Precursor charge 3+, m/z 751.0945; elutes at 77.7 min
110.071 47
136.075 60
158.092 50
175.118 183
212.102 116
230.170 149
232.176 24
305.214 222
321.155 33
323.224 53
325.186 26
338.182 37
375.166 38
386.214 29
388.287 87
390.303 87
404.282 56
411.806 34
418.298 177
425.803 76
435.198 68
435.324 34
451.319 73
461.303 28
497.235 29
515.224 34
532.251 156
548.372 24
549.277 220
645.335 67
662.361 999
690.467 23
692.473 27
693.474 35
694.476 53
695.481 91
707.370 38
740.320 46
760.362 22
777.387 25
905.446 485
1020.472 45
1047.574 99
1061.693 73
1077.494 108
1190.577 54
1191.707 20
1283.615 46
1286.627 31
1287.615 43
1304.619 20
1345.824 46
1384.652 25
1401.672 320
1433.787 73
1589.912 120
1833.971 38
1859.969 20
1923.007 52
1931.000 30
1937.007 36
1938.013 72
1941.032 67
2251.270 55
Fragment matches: 136.075 [imm(Y)] | 158.092 [y1-NH3] | 175.118 [y1] | 212.102 [int. PN] | 305.214 [intact tag] | 321.155 [y2-NH3] | 325.186 [int. PNL] | 338.182 [y2] | 375.166 [int. PNY] | 390.303 [a1] | 418.298 [b1] | 425.803 [b2(2+)] | 435.198 [y3-NH3] | 497.235 [int. PNLGN(deam)] | 532.251 [y4-NH3] | 549.277 [y4] | 645.335 [y5-NH3] | 662.361 [y5] | 760.362 [y6-NH3] | 777.387 [y6] | 905.446 [y8] | 1020.472 [y9] | 1061.693 [b4] | 1077.494 [y10] | 1190.577 [y11] | 1304.619 [y12] | 1384.652 [y13-NH3] | 1401.672 [y13] | 1589.912 [b10] | 1833.971 [y14] | 2251.270 [prec]
Assignment: (tmtpro)-LK(tmtpro)PNLGN(deam)GADLPNYR - very strong
Modified residues: a TMTpro tag on the N-terminus, a TMTpro tag on K2 and deamidation on N7
Theoretical neutral mass: 2250.2618 Da
Share of listed intensity explained: 71%
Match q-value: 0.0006
Organism: Mus musculus
Measured neutral mass: 2250.262 Da
Residues the ladder does not order: G8-A9, P12-N13

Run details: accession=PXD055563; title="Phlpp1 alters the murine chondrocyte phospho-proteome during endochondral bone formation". In terms of species, the sample is from Mus musculus. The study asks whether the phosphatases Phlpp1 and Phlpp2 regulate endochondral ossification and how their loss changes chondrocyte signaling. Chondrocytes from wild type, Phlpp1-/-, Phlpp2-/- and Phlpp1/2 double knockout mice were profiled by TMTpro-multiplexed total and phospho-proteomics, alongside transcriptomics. Recorded for this sample: material: chondrocytes; extract: total protein (unenriched); fraction: 01. Enzyme: trypsin. Mass spectrometer: Orbitrap Fusion Lumos.